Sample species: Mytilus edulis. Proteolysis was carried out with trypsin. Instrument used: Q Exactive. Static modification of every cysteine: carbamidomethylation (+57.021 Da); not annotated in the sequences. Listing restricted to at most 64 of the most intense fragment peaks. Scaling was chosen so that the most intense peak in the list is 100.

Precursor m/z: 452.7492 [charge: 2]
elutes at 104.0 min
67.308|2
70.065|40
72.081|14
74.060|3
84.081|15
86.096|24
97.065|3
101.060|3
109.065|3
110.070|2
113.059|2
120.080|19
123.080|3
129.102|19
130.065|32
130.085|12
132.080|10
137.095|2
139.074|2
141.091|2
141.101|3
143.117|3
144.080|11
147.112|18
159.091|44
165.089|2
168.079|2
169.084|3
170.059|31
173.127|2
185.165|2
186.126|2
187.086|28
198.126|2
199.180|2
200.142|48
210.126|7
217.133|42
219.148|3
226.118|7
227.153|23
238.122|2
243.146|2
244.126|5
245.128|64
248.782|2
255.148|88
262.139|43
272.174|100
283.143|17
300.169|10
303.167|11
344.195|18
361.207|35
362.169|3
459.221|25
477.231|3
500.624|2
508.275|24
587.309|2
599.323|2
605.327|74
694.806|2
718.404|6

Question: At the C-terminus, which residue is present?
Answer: Lysine, written K.

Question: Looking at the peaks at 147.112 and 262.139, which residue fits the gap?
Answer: Between the peaks lies a gap of 115.027, matching aspartate (D), for which the residue mass is 115.027.

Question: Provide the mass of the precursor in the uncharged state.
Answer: That works out to 903.484 Da: (m/z − 1.00728) × 2.

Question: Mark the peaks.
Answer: 147.11 y1, 262.14 y2, 361.21 y3, 508.28 y4, 605.33 y5, 303.17 y5 2+, 718.40 y6, 300.17 b2, 129.10 y1-H2O, 130.09 y1-NH3, 244.13 y2-H2O, 272.17 a2, 217.13 internal PF-CO, 245.13 internal PF, 344.20 internal PFV, 362.17 internal FVD, 459.22 internal PFVD, 70.07 immonium P, 72.08 immonium V, 84.08 immonium K-NH3, 86.10 immonium L/I, 120.08 immonium F, 159.09 immonium W

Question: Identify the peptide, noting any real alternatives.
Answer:
- WLPFVDK (prob. 99%)

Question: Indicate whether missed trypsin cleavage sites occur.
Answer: The peptide contains none.

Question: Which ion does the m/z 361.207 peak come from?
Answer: m/z 361.207 is identified as y3, representing the last 3 residues (VDK), charge 1+.

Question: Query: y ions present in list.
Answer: y1, y2, y3, y4, y5 and y6.